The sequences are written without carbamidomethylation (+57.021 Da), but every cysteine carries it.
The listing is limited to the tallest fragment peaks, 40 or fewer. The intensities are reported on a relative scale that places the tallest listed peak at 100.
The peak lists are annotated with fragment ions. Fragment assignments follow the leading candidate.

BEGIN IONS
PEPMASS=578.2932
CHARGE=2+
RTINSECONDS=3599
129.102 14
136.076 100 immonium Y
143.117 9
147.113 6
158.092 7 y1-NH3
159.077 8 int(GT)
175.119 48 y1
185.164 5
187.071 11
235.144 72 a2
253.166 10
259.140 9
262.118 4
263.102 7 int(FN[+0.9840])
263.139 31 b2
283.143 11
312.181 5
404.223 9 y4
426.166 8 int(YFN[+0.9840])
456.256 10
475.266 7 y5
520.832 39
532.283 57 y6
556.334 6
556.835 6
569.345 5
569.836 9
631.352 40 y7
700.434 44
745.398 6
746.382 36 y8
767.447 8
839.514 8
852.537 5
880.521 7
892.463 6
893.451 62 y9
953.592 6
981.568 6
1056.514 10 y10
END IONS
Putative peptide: VYFN[+0.9840]VGAGTAR - 0.99
Mods: deamidation on N4; Molecular formula: C52H78N14O16; Calculated mass: 1154.5720 Da; Explained intensity: 67%; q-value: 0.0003; Protein: ABC-type transporter, periplasmic component (Rmet_3518, Q1LHI6); Residues: 123-133; Order not fixed by the main ion series: G8-A10

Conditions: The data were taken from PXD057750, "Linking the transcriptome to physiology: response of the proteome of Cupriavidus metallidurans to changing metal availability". Sample source (organism): Cupriavidus metallidurans CH34. Recorded for this sample: medium: Tris-buffered mineral salt medium with sodium gluconate. Digestion was done with trypsin. Note that the data were acquired on Orbitrap Exploris 480 with HCD fragmentation.